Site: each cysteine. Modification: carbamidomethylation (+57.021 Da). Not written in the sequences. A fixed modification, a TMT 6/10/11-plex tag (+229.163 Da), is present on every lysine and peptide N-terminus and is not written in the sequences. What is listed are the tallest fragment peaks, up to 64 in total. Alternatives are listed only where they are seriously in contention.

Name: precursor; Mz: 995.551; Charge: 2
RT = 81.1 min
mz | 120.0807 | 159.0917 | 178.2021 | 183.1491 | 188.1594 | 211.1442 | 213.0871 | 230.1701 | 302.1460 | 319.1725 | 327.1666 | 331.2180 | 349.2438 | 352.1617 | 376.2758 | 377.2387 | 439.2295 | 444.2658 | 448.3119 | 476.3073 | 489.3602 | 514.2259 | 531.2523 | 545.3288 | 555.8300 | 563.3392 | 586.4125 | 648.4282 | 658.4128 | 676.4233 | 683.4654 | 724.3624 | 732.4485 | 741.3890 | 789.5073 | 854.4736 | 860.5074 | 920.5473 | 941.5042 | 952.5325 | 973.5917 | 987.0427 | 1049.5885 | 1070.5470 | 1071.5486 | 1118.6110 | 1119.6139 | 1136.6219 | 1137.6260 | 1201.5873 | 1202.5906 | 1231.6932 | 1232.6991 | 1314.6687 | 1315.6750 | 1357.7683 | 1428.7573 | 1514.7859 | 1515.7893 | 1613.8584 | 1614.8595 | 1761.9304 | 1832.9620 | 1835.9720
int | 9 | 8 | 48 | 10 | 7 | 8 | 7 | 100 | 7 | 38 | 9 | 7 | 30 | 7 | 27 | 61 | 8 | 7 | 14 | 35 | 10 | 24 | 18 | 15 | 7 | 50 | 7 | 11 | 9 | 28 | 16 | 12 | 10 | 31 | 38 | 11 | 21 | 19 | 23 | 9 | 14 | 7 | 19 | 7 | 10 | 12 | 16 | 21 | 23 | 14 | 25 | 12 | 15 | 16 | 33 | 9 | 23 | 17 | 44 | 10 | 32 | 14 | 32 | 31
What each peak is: 120.08 (imm. F), 183.15 (int. IP-CO), 211.14 (int. IP), 213.09 (int. PD), 230.17 (whole tag), 302.15 (y3-NH3), 319.17 (y3), 349.24 (a1), 377.24 (b1), 448.31 (a2), 476.31 (b2), 514.23 (y5-NH3), 531.25 (y5), 545.33 (b3-H2O), 563.34 (b3), 648.43 (a4), 658.41 (b4-H2O), 676.42 (b4), 724.36 (y7-NH3), 741.39 (y7), 789.51 (b5), 854.47 (y8), 920.55 (b6), 941.50 (y9), 987.04 (parent-NH3^2), 1049.59 (b7), 1070.55 (y10), 1118.61 (b8-H2O), 1119.61 (b8-H2O iso1), 1136.62 (b8), 1137.63 (b8 iso1), 1201.59 (y11), 1231.69 (b9-H2O), 1232.70 (b9-H2O iso1), 1314.67 (y12), 1514.79 (y14), 1613.86 (y15)
Sequence: FVSILMESIPLPDRGS, probability 0.99
Precursor neutral mass: 1989.087 Da; Order not fixed by the main ion series: P10-L11, P12-D13, R14-S16

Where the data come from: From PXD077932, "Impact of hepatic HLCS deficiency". The sample was obtained from Mus musculus. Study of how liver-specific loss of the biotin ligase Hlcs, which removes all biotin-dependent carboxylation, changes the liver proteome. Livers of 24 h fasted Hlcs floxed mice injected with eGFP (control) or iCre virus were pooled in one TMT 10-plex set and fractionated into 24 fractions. The digest was prepared with trypsin. Note that the data were acquired on Orbitrap Fusion Lumos with HCD fragmentation.